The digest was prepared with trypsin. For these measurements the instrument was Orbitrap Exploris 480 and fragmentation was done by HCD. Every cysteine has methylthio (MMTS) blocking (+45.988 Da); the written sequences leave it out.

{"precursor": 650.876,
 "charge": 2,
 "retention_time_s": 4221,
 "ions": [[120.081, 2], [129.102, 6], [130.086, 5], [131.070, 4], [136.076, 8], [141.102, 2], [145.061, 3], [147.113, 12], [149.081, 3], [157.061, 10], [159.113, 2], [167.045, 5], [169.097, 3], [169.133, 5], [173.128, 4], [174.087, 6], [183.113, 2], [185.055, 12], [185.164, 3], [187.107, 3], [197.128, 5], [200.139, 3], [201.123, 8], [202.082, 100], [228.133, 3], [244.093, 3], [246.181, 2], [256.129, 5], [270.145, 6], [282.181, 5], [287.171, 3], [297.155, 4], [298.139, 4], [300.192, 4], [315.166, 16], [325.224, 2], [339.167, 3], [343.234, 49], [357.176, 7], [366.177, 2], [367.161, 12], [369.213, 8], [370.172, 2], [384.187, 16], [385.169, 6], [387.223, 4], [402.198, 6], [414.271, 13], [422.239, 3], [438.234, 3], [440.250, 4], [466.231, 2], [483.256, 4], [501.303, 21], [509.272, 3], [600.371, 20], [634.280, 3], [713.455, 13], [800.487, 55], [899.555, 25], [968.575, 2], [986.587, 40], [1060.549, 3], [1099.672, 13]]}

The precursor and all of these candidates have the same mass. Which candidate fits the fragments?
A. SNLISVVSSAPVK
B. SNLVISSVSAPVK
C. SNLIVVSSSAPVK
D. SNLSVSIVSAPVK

Final answer: D, SNLSVSIVSAPVK. How many b and y ions does each candidate match? 9 for A, 10 for B, 9 for C and 14 for D.

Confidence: 99%
Peak annotations: 129.102: y1-18 | 130.086: y1-17 | 141.102: internal-AP-28 | 147.113: y1 | 159.113: internal-SV-28 | 169.097: internal-AP | 169.133: internal-PV-28 | 173.128: internal-LS-28 | 174.087: a2 | 183.113: internal-LS-18 | 185.055: b2-17 | 187.107: internal-SV | 197.128: internal-PV | 200.139: internal-NL-28 | 201.123: internal-LS | 202.082: b2 | 228.133: internal-NL | 246.181: y2 | 256.129: internal-SAP | 282.181: internal-LSV-18 | 287.171: a3 | 297.155: b3-18 | 298.139: b3-17 | 300.192: internal-LSV | 315.166: b3 | 325.224: y3-18 | 343.234: y3 | 384.187: b4-18 | 385.169: b4-17 | 387.223: internal-LSVS | 402.198: b4 | 414.271: y4 | 483.256: b5-18 | 501.303: y5 | 600.371: y6 | 713.455: y7 | 800.487: y8 | 899.555: y9 | 968.575: y10-18 | 986.587: y10 | 1099.672: y11